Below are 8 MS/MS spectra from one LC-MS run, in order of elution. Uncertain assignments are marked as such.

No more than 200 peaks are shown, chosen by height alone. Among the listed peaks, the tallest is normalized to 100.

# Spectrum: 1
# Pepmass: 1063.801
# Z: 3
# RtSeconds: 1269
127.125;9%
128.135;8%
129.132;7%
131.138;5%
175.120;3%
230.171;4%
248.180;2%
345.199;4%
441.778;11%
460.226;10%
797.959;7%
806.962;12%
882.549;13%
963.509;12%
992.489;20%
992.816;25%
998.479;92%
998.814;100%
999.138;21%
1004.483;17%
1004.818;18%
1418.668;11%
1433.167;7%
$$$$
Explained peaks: 175.120: y1, 882.549: y5, 441.778: y5(2+), 806.962: y9(2+), 345.199: b1, 460.226: b2, 797.959: y9-18(2+), 963.509: y12-98(2+), 230.171: tag ion, 127.125: tag reporter, 128.135: tag reporter, 129.132: tag reporter, 131.138: tag reporter
First choice: [+229.1629]-DDSHS[+79.9663]AEDS[+79.9663]EDEK[+229.1629]EDHK[+229.1629]NVR
ID confidence: 45%
Other possibilities: [+229.1629]-DDS[+79.9663]HSAEDS[+79.9663]EDEK[+229.1629]EDHK[+229.1629]NVR - 40%
The peaks do not settle the modification site.
Measured neutral mass: 3188.381 Da

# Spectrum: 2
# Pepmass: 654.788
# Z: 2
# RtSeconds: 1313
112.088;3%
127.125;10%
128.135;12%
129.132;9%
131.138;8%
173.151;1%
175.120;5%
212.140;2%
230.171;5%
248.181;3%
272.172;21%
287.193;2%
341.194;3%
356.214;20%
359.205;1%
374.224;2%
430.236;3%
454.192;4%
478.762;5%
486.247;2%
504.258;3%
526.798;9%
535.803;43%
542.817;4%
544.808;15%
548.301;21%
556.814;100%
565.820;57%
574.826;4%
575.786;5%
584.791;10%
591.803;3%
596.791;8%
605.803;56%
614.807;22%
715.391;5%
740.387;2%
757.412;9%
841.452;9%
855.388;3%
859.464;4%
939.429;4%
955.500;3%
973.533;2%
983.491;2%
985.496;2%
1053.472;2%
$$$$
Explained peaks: 175.120: y1, 272.172: y2, 855.388: y6, 287.193: b1, 454.192: b2, 341.194: y3-98, 504.258: y4-98, 757.412: y6-98, 356.214: b2-98, 939.429: b6-98, 605.803: parent-98(2+), 112.088: imm. R-17, 230.171: tag ion, 127.125: tag reporter, 128.135: tag reporter, 129.132: tag reporter, 131.138: tag reporter
First choice: [+229.1629]-GS[+79.9663]PRYS[+79.9663]PR
ID confidence: 99%
Modifications: a TMT 6/10/11-plex tag on the N-terminus, phosphorylation on S2 and phosphorylation on S6
Elemental formula: C47[13C]4H84N15[15N]O20P2
Share of listed intensity explained: 34%
Measured neutral mass: 1307.561 Da

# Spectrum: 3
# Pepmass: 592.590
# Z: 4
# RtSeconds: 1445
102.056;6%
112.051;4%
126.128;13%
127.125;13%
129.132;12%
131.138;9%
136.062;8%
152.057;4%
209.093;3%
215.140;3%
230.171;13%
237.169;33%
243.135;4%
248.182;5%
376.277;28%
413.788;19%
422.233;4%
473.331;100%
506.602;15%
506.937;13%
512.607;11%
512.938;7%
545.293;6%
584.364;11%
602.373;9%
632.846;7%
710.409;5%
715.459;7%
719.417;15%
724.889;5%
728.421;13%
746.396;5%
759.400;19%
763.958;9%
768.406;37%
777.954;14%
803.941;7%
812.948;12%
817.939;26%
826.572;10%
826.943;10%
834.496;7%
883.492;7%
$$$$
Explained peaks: 376.277: y1, 473.331: y2, 237.169: y2(2+), 602.373: y3, 715.459: y4, 632.846: b6(2+), 422.233: b6(3+), 826.943: b10(2+), 883.492: b11(2+), 584.364: y3-18, 826.572: b3-98, 413.788: b3-98(2+), 724.889: b8-18(2+), 728.421: b9-98(2+), 768.406: b9-18(2+), 777.954: b10-98(2+), 817.939: b10-18(2+), 834.496: b11-98(2+), 215.140: int LE-28, 243.135: int LE, 102.056: imm. E, 230.171: tag ion, 126.128: tag reporter, 127.125: tag reporter, 129.132: tag reporter, 131.138: tag reporter
First choice: [+229.1629]-K[+229.1629]RT[+79.9663]PNETTSVLEPK[+229.1629]
ID confidence: 99%
Modifications: a TMT 6/10/11-plex tag on the N-terminus, a TMT 6/10/11-plex tag on K1, phosphorylation on T3 and a TMT 6/10/11-plex tag on K14
Elemental formula: C92[13C]12H179N23[15N]3O33P
Share of listed intensity explained: 74%
Measured neutral mass: 2366.331 Da

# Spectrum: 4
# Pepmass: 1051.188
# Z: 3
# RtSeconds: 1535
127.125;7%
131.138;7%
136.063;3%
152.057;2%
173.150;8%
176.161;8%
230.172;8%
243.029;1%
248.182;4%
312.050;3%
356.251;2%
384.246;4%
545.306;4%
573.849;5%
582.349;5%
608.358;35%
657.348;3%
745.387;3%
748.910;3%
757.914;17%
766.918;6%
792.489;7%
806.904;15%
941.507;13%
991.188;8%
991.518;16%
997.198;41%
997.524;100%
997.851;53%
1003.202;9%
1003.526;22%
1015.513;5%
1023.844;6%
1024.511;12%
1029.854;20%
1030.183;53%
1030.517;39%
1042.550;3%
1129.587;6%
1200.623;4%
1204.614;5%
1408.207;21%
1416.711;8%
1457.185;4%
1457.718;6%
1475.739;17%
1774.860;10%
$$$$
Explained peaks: 745.387: y6, 941.507: y8, 1042.550: y9, 1129.587: y10, 1200.623: y11, 1475.739: y14, 1774.860: y17, 1204.614: y23-98(2+), 384.246: b2-64, 582.349: b4-64, 792.489: b6-64, 1457.718: b11-17, 1029.854: parent-64(3+), 230.172: tag ion, 127.125: tag reporter, 131.138: tag reporter, 1030.183: parent-64(3+) M+1, 1030.517: parent-64(3+) M+2
First choice: [+229.1629]-M[+15.9949]APTPIPTRS[+79.9663]PSDSSTASTPVAEQIER
ID confidence: 65%
Other possibilities: [+229.1629]-M[+15.9949]APT[+79.9663]PIPTRSPSDSSTASTPVAEQIER - 15%; [+229.1629]-M[+15.9949]APTPIPT[+79.9663]RSPSDSSTASTPVAEQIER - 5%
The peaks do not settle the modification site.
Measured neutral mass: 3150.542 Da

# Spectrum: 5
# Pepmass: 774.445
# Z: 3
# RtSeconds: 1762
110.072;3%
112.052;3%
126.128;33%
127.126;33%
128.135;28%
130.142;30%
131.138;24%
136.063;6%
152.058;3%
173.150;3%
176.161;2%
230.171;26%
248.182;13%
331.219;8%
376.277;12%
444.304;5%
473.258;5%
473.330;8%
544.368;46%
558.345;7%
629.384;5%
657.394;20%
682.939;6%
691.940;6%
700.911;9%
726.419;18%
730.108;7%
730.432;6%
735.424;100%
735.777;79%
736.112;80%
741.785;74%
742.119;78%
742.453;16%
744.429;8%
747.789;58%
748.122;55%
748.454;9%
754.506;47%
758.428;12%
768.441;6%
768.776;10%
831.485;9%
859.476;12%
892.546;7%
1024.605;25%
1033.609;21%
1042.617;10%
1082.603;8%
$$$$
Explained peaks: 376.277: y1, 544.368: y3, 754.506: y5, 331.219: b1, 444.304: b2, 558.345: b3, 629.384: b4, 758.428: b5, 859.476: b6, 657.394: b8(2+), 700.911: b9(2+), 682.939: y9-98(2+), 735.424: b10-98(2+), 730.432: a5, 831.485: a6, 741.785: parent-98(3+), 768.441: parent-18(3+), 768.776: parent-17(3+), 230.171: tag ion, 126.128: tag reporter, 127.126: tag reporter, 128.135: tag reporter, 130.142: tag reporter, 131.138: tag reporter, 742.119: parent-98(3+) M+1, 742.453: parent-98(3+) M+2
First choice: [+229.1629]-TLNAETPK[+229.1629]SS[+79.9663]PLPAK[+229.1629]
ID confidence: 95%
Modifications: a TMT 6/10/11-plex tag on the N-terminus, a TMT 6/10/11-plex tag on K8, phosphorylation on S10 and a TMT 6/10/11-plex tag on K15
Elemental formula: C92[13C]12H177N21[15N]3O32P
Share of listed intensity explained: 60%
Measured neutral mass: 2320.313 Da

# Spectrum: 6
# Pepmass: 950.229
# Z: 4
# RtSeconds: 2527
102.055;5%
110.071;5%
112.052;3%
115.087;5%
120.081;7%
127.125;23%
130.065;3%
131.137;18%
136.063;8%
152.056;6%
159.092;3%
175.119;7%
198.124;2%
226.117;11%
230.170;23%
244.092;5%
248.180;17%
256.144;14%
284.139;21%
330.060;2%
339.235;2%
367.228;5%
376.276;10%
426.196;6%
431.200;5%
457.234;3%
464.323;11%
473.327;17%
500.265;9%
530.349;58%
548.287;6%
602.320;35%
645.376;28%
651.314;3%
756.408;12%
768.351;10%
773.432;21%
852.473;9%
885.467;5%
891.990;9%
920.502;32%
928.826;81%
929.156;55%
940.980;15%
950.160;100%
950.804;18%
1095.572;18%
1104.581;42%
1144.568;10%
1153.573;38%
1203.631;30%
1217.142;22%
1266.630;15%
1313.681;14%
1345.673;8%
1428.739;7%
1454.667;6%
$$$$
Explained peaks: 376.276: y1, 473.327: y2, 530.349: y3, 645.376: y4, 773.432: y5, 920.502: y6, 1203.631: y8, 602.320: y8(2+), 1428.739: y10, 768.351: b5, 756.408: y5-17, 1313.681: y9-18, 500.265: b3-98, 1266.630: parent(3+), 244.092: int GGE, 426.196: int PNVD, 102.055: imm. E, 120.081: imm. F, 159.092: imm. W, 230.170: tag ion, 127.125: tag reporter, 131.137: tag reporter
First choice: [+229.1629]-SNS[+79.9663]GLGGEVSGVM[+15.9949]SK[+229.1629]PNVDPQPWFQDGPK[+229.1629]
ID confidence: 60%
Other possibilities: [+229.1629]-S[+79.9663]NSGLGGEVSGVM[+15.9949]SK[+229.1629]PNVDPQPWFQDGPK[+229.1629] - 30%
The peaks do not settle the modification site.
Measured neutral mass: 3796.887 Da

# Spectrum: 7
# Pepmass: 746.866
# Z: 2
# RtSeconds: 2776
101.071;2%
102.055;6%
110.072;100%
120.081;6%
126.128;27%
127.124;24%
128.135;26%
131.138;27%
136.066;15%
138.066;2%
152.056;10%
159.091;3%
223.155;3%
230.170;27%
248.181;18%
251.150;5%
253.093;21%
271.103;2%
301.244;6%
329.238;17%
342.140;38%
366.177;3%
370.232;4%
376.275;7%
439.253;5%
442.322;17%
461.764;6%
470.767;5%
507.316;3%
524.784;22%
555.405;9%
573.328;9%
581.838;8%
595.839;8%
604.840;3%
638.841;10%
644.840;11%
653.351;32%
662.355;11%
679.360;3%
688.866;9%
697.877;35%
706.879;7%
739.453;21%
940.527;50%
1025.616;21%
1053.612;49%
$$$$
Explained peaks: 342.140: y3, 329.238: b1, 442.322: b2, 555.405: b3, 739.453: b5-98, 940.527: b7-98, 1053.612: b8-98, 595.839: b9-98(2+), 653.351: b10-98(2+), 301.244: a1, 697.877: parent-98(2+), 223.155: int LH-28, 251.150: int LH, 253.093: int HD, 366.177: int LHD, 110.072: imm. H, 230.170: tag ion, 126.128: tag reporter, 127.124: tag reporter, 128.135: tag reporter, 131.138: tag reporter
First choice: [+229.1629]-VLLS[+79.9663]DSNLHDA
ID confidence: 90%
Other possibilities: [+229.1629]-VLLSDS[+79.9663]NLHDA - 5%
The peaks do not settle the modification site.
Modifications: a TMT 6/10/11-plex tag on the N-terminus and phosphorylation on S4
Elemental formula: C58[13C]4H103N15[15N]O24P
Share of listed intensity explained: 72%
Measured neutral mass: 1491.717 Da

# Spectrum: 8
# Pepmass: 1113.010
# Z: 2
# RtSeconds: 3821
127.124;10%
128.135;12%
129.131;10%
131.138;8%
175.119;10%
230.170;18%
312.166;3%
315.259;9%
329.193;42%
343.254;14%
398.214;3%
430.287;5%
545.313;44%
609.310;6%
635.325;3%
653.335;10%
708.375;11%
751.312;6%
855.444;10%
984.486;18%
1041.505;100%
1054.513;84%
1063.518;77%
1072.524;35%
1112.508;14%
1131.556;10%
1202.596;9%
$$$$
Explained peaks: 175.119: y1, 329.193: y3, 751.312: y7, 343.254: b1, 430.287: b2, 545.313: b3, 708.375: b4, 855.444: b5, 984.486: b6, 1131.556: b7, 1202.596: b8, 312.166: y3-17, 398.214: y4-98, 653.335: y7-98, 315.259: a1, 230.170: tag ion, 127.124: tag reporter, 128.135: tag reporter, 129.131: tag reporter, 131.138: tag reporter
First choice: [+229.1629]-ISDYFEFAGGSAPGTS[+79.9663]PGR
ID confidence: 95%
Modifications: a TMT 6/10/11-plex tag on the N-terminus and phosphorylation on S16
Elemental formula: C93[13C]4H143N23[15N]O34P
Share of listed intensity explained: 45%
Measured neutral mass: 2224.005 Da

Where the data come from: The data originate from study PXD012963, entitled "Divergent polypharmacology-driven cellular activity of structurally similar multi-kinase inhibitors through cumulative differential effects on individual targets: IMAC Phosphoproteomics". The origin of the sample is Homo sapiens. The study compares two structurally related multi-kinase inhibitors, foretinib and cabozantinib, in lung cancer cells to explain their different anticancer activity. This dataset holds IMAC phosphoproteomics of H1155 cells treated with either drug or DMSO in duplicate, with all six samples combined in one TMT 6-plex pool and split into fractions. Recorded for this sample: strain: NCI-H1155; material: cells; health: lung cancer cell line; dose: 1 µM; time: 3 h; extract: IMAC phosphopeptide enrichment; tmt channels: DMSO vehicle, foretinib, cabozantinib (duplicates each). Protease: trypsin. Instrument of acquisition: Q Exactive.